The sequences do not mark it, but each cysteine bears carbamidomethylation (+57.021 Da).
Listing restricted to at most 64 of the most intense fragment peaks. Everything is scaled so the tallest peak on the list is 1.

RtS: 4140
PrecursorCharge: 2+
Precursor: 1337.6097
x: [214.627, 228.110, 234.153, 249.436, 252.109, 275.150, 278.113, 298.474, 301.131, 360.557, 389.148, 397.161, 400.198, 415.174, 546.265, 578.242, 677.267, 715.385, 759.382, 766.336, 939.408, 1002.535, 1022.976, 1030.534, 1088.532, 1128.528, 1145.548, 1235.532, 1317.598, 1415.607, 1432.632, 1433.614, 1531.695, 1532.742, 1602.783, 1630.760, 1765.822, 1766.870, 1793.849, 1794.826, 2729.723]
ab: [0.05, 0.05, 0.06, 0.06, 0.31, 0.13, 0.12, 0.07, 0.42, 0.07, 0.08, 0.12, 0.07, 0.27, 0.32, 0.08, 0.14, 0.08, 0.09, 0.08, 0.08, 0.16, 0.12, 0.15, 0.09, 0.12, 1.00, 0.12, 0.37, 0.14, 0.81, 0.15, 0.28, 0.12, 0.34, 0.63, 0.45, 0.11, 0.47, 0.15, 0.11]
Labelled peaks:
- b10+, 1145.548
- b13+, 1432.632
- b15+, 1630.760
- b16+, 1793.849
- a16+, 1765.822
- internal-YH, 301.131
- b12+, 1317.598
- b4+, 546.265
- internal-HN, 252.109
- b14+, 1531.695
- internal-YHN, 415.174
- a9+, 1002.535
- b9+, 1030.534
- b13-NH3+, 1415.607
- b21++, 1235.532
- b18++, 1022.976
- internal-NY, 278.113
- b10-NH3+, 1128.528
- b6+, 759.382
- b3-NH3+, 400.198
Proposed peptide: RYPEVNASIDGDDVVYHNYFDVS
Confidence: confident, 99%
Competing matches: n/a
Molecular formula: C119H168N30O41
Monoisotopic mass: 2673.1983 Da
Neutral mass: 2673.205 Da
Termini: one end was not made by the enzyme
Order taken from the database: R1-E4, V5-N6, A7-I9, G11-D12, H17-N18, Y19-D21, V22-S23

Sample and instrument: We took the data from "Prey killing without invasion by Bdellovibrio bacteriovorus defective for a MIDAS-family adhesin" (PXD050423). Protease for the digest: trypsin. Fragment spectra were generated by HCD and measured on Q Exactive.